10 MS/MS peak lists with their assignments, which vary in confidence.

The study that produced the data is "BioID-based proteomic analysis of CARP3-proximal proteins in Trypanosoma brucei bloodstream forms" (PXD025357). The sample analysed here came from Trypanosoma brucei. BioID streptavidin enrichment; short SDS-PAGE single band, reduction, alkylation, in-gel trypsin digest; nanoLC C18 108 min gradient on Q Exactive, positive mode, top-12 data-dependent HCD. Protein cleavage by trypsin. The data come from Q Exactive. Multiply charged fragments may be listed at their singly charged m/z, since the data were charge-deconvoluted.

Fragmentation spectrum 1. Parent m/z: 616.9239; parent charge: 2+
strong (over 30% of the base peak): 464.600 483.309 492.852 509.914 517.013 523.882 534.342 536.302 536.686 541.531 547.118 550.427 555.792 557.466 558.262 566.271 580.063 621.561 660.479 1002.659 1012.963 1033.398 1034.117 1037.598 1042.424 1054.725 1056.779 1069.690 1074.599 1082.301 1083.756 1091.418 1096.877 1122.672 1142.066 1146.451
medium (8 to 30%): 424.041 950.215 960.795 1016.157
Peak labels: -
What it could be: none found

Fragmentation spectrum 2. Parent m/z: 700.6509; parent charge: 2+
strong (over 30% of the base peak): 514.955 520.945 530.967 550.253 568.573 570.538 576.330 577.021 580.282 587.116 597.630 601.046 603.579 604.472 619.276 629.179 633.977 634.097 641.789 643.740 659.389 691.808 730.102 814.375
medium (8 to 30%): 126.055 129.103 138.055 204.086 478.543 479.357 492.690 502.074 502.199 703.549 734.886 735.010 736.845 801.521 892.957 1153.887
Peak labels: -
What it could be: none found

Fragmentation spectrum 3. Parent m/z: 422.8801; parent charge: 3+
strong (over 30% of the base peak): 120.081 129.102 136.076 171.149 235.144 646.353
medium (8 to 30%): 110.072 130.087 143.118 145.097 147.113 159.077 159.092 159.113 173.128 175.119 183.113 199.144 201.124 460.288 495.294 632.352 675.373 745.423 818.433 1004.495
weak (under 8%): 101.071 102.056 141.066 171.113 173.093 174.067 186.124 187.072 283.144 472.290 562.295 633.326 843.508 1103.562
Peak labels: 147.113 [y1], 495.294 [y4], 632.352 [y5], 818.433 [y6], 1004.495 [y8], 1103.562 [y9], 129.102 [y1-H2O], 130.087 [y1-NH3], 235.144 [a2], 102.056 [imm E], 110.072 [imm H], 136.076 [imm Y], 159.092 [imm W]
What it could be:
1. YVGEWHYGKK (95%)
Species: Trypanosoma brucei

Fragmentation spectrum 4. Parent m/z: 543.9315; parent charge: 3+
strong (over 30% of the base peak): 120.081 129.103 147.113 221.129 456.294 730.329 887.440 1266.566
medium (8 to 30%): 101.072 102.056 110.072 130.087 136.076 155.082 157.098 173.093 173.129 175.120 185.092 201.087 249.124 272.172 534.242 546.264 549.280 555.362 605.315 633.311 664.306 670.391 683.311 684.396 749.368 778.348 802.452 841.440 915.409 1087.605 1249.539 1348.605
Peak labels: 147.113 [y1], 749.368 [y7], 534.242 [b4], 633.311 [b5], 129.103 [y1-H2O], 130.087 [y1-NH3], 605.315 [a5], 101.072 [imm Q], 102.056 [imm E], 110.072 [imm H], 120.081 [imm F]
What it could be:
1. (pyro)-QRHEVFTTTDVGEK (70%)

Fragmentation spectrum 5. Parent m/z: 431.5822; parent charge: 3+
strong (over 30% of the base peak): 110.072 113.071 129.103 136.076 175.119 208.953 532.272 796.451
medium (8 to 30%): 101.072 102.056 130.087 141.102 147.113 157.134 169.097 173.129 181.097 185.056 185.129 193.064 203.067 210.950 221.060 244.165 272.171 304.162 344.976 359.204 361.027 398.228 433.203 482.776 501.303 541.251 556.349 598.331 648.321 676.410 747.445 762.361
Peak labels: 147.113 [y1], 556.349 [y5], 129.103 [y1-H2O], 130.087 [y1-NH3], 173.129 [a2], 101.072 [imm Q], 110.072 [imm H]
What it could be:
1. SIHSAIQPPSKK (60%)

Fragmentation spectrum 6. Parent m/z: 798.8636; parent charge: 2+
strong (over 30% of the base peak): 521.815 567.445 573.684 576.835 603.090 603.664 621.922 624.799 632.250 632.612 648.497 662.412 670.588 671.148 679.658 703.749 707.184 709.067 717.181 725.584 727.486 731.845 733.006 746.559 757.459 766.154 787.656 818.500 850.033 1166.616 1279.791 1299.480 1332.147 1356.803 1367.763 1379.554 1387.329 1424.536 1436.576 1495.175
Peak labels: -
What it could be: unidentified

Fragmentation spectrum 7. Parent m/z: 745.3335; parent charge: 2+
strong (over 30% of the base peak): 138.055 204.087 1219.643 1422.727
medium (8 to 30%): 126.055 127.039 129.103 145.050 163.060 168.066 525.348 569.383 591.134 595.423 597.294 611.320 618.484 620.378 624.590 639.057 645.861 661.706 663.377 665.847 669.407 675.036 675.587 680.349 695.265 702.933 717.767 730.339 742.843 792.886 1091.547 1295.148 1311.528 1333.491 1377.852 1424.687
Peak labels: -
What it could be: no reliable match

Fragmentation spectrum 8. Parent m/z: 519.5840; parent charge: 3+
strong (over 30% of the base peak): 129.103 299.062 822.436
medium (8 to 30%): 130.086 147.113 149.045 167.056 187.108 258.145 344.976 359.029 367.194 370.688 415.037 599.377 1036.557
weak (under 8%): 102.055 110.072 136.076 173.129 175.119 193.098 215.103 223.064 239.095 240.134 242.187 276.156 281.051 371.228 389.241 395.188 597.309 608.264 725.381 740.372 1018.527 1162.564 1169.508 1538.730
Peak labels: -
What it could be: no peptide assigned

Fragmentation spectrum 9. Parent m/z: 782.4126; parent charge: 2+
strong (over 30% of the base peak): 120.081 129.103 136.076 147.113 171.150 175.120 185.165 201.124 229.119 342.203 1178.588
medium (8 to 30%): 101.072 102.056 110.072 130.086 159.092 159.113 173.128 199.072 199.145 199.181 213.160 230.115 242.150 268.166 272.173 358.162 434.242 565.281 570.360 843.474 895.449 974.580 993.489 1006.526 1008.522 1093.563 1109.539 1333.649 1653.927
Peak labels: 147.113 [y1], 434.242 [y3], 565.281 [y4], 1178.588 [y10], 199.145 [b2], 129.103 [y1-H2O], 130.086 [y1-NH3], 268.166 [b3-H2O], 171.150 [a2], 159.092 [imm W]
What it could be:
1. VVSVSVDNVVMTWK isolated at M+1 (35%)
2. DIIIYEDALQVGSK (35%)
More than one sequence is compatible with the scan.

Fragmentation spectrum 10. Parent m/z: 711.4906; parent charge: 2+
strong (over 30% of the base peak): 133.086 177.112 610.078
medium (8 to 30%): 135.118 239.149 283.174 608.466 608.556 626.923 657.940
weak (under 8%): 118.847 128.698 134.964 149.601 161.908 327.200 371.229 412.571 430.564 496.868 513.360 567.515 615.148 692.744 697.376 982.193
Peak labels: -
What it could be: no reliable match